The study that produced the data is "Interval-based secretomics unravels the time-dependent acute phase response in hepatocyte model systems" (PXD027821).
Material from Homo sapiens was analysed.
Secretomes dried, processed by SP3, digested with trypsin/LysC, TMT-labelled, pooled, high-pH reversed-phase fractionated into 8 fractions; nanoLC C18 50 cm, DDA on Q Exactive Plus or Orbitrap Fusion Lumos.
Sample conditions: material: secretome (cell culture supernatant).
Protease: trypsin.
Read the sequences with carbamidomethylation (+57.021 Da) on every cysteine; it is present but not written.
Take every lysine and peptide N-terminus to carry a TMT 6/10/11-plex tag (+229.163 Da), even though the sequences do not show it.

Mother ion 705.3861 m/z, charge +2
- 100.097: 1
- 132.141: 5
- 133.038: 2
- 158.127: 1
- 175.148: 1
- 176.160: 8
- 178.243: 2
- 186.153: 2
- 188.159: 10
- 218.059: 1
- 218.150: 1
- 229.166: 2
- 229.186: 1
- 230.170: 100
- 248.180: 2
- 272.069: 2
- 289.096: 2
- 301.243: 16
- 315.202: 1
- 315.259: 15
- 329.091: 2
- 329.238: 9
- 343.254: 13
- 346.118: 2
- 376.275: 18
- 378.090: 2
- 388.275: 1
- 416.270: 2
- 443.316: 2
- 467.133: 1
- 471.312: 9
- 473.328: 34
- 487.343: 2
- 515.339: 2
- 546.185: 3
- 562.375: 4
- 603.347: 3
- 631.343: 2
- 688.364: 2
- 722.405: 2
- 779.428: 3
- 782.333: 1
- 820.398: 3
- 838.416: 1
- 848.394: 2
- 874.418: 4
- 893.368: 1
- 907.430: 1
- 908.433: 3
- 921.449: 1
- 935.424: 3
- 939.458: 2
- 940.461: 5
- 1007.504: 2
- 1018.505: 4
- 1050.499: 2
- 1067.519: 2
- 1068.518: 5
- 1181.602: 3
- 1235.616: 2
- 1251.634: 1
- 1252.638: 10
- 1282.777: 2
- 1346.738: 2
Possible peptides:
* IQCGCSVK	high, 99%
PTMs: only the fixed ones | Precursor mass error: +0.3 ppm | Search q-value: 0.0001 | Source protein: Glycine dehydrogenase (decarboxylating), mitochondrial (GLDC, P23378) | Neutral mass: 1408.758 Da | Residues the ladder does not order: none
Explained peaks: 376.275 is y1, 562.375 is y3, 722.405 is y4, 779.428 is y5, 939.458 is y6, 1067.519 is y7, 343.254 is b1, 471.312 is b2, 631.343 is b3, 688.364 is b4, 848.394 is b5, 935.424 is b6, 921.449 is y6-H2O, 1050.499 is y7-NH3, 315.259 is a1, 443.316 is a2, 603.347 is a3, 820.398 is a5, 907.430 is a6, 346.118 is internal-QCG, 378.090 is internal-CGC, 230.170 is tag ion